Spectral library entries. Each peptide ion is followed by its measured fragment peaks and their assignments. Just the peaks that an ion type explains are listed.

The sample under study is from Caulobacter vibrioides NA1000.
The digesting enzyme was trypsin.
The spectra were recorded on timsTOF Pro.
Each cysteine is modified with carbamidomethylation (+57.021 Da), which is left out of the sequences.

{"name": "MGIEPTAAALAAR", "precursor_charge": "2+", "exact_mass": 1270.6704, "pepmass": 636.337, "ions": [[246.16, 8, "y2"], [274.16, 10, "a3"], [302.16, 5, "b3"], [372.72, 5, "y8++"], [403.20, 10, "a4"], [431.19, 33, "b4"], [501.31, 10, "y5"], [562.30, 4, "y12-NH3++"], [572.35, 17, "y6"], [627.34, 5, "precursor-H2O++"], [643.39, 5, "y7"], [700.34, 7, "b7"], [744.43, 14, "y8"], [841.48, 100, "y9"], [970.53, 13, "y10"]]}
Reliability: very strong, 99%

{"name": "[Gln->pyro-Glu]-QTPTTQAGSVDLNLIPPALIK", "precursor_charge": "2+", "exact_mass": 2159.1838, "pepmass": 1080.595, "ions": [[492.32, 4, "int. PPALI"], [494.22, 9, "b5-H2O"], [512.23, 1, "b5"], [556.27, 2, "int. PTTQAG"], [622.28, 3, "b6-H2O"], [638.42, 100, "y6"], [640.30, 3, "b6"], [711.33, 10, "b7"], [751.50, 8, "y7"], [768.35, 5, "b8"], [837.37, 3, "b9-H2O"], [855.38, 6, "b9"], [936.44, 10, "b10-H2O"], [954.45, 2, "b10"], [974.54, 4, "y19++"], [978.64, 1, "y9"], [1052.46, 1, "b11-NH3"], [1091.73, 3, "y10"]]}
Reliability: very strong, 99%